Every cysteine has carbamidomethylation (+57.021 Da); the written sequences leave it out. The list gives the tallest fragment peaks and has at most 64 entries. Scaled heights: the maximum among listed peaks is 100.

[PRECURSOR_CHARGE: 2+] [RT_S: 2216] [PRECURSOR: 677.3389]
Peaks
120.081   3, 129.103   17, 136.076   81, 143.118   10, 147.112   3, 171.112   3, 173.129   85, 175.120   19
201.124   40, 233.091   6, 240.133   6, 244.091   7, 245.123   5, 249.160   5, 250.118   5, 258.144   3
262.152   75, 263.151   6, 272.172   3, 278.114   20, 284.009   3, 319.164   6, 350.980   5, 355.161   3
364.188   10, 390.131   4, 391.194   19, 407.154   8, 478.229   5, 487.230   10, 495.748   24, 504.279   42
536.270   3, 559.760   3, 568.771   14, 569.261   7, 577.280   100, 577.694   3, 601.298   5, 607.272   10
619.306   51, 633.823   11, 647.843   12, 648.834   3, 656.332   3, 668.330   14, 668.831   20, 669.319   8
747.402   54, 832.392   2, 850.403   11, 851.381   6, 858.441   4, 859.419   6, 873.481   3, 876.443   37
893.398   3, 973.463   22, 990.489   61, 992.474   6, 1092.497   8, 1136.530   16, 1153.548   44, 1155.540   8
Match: SLYNEKDIESR, 0.99
PTMs: none | Formula: C57H92N16O22 | Calculated mass: 1352.6572 Da | Precursor error: +4.5 ppm | Bonds covered: 10 of 10 | Measured neutral mass: 1352.663 Da
Explained peaks: 136.08 (immonium Y), 173.13 (a2), 175.12 (y1), 201.12 (b2), 240.13 (internal EK-H2O), 244.09 (internal NE), 245.12 (y2-NH3), 250.12 (internal YN-CO), 258.14 (internal EK), 262.15 (y2), 278.11 (internal YN), 364.19 (b3), 391.19 (y3), 407.15 (internal YNE), 478.23 (b4), 487.23 (y8-NH3^2), 495.75 (y8^2), 504.28 (y4), 568.77 (y9-NH3^2), 577.28 (y9^2), 601.30 (y5-H2O), 607.27 (b5), 619.31 (y5), 633.82 (y10^2), 668.33 (parent-H2O^2), 668.83 (parent-NH3^2), 747.40 (y6), 832.39 (b7-H2O), 850.40 (b7), 858.44 (y7-H2O), 859.42 (y7-NH3), 876.44 (y7), 973.46 (y8-NH3), 990.49 (y8), 1136.53 (y9-NH3), 1153.55 (y9)

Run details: The sample was sourced from Homo sapiens. Precursor fragmentation: HCD.